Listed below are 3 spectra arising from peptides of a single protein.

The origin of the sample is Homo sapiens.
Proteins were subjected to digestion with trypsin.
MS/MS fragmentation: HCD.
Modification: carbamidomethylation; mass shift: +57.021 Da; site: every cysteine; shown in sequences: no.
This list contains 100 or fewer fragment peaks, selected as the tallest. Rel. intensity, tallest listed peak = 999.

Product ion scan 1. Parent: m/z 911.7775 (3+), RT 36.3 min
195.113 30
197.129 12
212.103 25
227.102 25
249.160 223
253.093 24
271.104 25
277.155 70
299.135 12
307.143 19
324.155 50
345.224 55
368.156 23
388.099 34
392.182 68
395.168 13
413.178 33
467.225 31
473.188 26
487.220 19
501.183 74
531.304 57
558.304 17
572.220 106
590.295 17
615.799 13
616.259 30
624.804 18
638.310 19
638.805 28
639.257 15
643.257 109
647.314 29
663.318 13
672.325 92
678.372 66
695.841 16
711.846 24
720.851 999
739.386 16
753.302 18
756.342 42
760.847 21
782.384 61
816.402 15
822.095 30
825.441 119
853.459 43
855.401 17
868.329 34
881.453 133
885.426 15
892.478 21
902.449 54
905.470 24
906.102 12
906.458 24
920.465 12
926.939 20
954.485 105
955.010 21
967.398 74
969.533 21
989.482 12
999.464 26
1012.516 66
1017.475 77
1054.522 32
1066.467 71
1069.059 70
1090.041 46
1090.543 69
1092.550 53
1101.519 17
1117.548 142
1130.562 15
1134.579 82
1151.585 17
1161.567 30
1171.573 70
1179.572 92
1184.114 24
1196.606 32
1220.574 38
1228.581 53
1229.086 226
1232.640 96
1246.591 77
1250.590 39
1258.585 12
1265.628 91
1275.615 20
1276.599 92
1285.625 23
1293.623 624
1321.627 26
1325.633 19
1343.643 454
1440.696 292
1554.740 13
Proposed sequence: YLDYARVPNSNPPEYEFFWGLR (confident)
Fragment matches: int. PP (195.11) | int. VP (197.13) | int. PN (212.10) | int. PE (227.10) | a_2 (249.16) | b_2 (277.16) | int. PNS (299.14) | int. PPE (324.16) | y_3 (345.22) | b_3 (392.18) | int. PNSN (413.18) | int. PPEY (487.22) | y_4 (531.30) | b_10++ (590.30) | int. PPEYE (616.26) | b_11-H2O++ (638.31) | b_11-NH3++ (638.81) | b_11++ (647.31) | y_10-H2O++ (663.32) | y_10++ (672.33) | y_5 (678.37) | b_12++ (695.84) | y_11-H2O++ (711.85) | y_11++ (720.85) | b_6 (782.38) | y_6 (825.44) | a_7 (853.46) | b_7 (881.45) | p-NH3+++ (906.10) | y_15++ (926.94) | y_7 (954.49) | y_17++ (1054.52) | y_18++ (1090.04) | y_18++ 13C (1090.54) | b_9 (1092.55) | y_8 (1117.55) | a_10 (1151.59) | b_10-H2O (1161.57) | y_19++ (1171.57) | b_10 (1179.57) | y_20-NH3++ (1220.57) | y_9-H2O (1228.58) | y_20++ (1229.09) | y_9 (1246.59) | a_11 (1265.63) | b_11-H2O (1275.62) | b_11-NH3 (1276.60) | y_21++ (1285.63) | b_11 (1293.62) | y_10-H2O (1325.63) | y_10 (1343.64) | y_11 (1440.70) | y_12 (1554.74)

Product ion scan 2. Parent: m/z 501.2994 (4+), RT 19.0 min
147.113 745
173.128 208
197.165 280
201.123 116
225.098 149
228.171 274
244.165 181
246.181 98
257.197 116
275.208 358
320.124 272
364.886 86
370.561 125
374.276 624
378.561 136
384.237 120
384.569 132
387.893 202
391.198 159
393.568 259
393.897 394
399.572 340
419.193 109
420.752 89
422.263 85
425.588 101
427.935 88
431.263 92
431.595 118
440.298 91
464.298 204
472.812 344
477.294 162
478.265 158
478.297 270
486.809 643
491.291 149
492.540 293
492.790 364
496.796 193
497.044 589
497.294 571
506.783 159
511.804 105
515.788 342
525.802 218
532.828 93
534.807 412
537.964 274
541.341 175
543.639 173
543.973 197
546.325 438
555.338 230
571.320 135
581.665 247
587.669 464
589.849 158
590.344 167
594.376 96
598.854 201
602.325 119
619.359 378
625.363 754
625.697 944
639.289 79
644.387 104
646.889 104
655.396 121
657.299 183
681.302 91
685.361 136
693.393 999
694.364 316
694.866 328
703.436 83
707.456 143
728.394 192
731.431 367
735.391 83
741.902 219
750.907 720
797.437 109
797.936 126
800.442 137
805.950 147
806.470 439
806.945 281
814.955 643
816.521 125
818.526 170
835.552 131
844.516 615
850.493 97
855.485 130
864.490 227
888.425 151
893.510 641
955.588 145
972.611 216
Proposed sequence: KLGLRPGIHHSLFGDVKK (confident)
Fragment matches: y_1 (147.11) | int. SL-CO (173.13) | int. SL (201.12) | int. HS (225.10) | int. VK (228.17) | y_2-H2O (257.20) | y_2 (275.21) | int. FGD (320.12) | b_10+++ (370.56) | y_3 (374.28) | b_11+++ (399.57) | int. FGDV (419.19) | int. LGLR (440.30) | b_9-NH3++ (478.30) | b_9++ (486.81) | p-H2O++++ (496.80) | p-NH3++++ (497.04) | p-NH3++++ 13C (497.29) | y_9-H2O++ (506.78) | y_9++ (515.79) | b_15+++ (543.64) | b_15+++ 13C (543.97) | y_5 (546.33) | b_10++ (555.34) | y_16+++ (587.67) | b_11-H2O++ (589.85) | b_11-NH3++ (590.34) | b_11++ (598.85) | b_17+++ (619.36) | y_17+++ (625.36) | y_17+++ 13C (625.70) | b_12-NH3++ (646.89) | b_12++ (655.40) | y_6 (693.39) | b_15-H2O++ (805.95) | y_7 (806.47) | b_15++ (814.96) | b_8-NH3 (818.53) | b_8 (835.55) | b_16-H2O++ (855.49) | b_16++ (864.49) | y_8 (893.51) | b_9-NH3 (955.59) | b_9 (972.61)

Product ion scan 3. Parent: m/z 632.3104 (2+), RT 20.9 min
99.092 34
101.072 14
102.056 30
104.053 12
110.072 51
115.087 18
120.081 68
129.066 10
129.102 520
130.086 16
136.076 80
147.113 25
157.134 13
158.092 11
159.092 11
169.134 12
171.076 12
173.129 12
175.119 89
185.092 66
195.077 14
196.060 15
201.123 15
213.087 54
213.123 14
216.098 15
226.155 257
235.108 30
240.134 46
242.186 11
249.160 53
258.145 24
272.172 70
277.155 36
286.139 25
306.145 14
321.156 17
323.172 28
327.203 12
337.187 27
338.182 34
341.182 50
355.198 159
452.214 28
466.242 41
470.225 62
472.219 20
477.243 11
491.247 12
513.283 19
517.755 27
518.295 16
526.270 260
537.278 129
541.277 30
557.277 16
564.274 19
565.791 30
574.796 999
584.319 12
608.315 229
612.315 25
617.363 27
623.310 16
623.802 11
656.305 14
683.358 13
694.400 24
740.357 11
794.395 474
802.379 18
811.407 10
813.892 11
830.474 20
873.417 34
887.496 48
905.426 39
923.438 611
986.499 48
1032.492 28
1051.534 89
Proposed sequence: DPKEWAAQYR (confident)
Fragment matches: imm. Q (101.07) | imm. E (102.06) | imm. Y (136.08) | y_1-NH3 (158.09) | imm. W (159.09) | y_1 (175.12) | a_2 (185.09) | b_2-H2O (195.08) | b_2 (213.09) | int. PK (226.16) | int. KE-H2O (240.13) | int. KE (258.15) | y_2-NH3 (321.16) | b_3-H2O (323.17) | int. PKE-H2O (337.19) | y_2 (338.18) | b_3 (341.18) | int. PKE (355.20) | b_4-H2O (452.21) | y_3 (466.24) | b_4 (470.23) | y_8-NH3++ (517.76) | y_8++ (526.27) | y_4 (537.28) | int. PKEW (541.28) | y_9-H2O++ (565.79) | y_9++ (574.80) | y_5 (608.32) | int. PKEWA (612.32) | p-H2O++ (623.31) | p-NH3++ (623.80) | b_5 (656.31) | y_6 (794.40) | y_7-H2O (905.43) | y_7 (923.44) | y_8 (1051.53)

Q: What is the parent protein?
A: Melanoma-associated antigen D2 (MAGED2, Q9UNF1).

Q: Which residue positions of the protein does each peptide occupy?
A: KLGLRPGIHHSLFGDVKK (397-414), YLDYARVPNSNPPEYEFFWGLR (425-446), DPKEWAAQYR (467-476).

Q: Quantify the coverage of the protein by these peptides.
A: covered=50; length=606 residues; coverage=8%